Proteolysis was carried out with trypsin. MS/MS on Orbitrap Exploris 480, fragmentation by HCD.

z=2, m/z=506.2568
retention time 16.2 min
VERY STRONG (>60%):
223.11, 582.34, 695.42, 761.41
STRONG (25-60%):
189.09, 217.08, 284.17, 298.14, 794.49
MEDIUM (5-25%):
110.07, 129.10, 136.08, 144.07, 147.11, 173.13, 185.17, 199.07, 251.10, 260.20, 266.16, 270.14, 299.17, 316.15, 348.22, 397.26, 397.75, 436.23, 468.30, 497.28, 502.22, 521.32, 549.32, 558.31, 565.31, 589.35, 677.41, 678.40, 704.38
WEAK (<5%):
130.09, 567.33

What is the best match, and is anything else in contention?
1. SYGDTEVLK	very strong

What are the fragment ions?
129.10 [y1-18], 130.09 [y1-17], 136.08 [Y immonium], 147.11 [y1], 223.11 [a2], 251.10 [b2], 260.20 [y2], 589.35 [y5], 704.38 [y6], 761.41 [y7]
Probably co-isolated: DTVINALHK, charge 2, m/z 505.79; its peaks: 217.08 [b2], 284.17 [y2], 316.15 [b3], 397.26 [y3], 468.30 [y4], 582.34 [y5], 695.42 [y6], 794.49 [y7]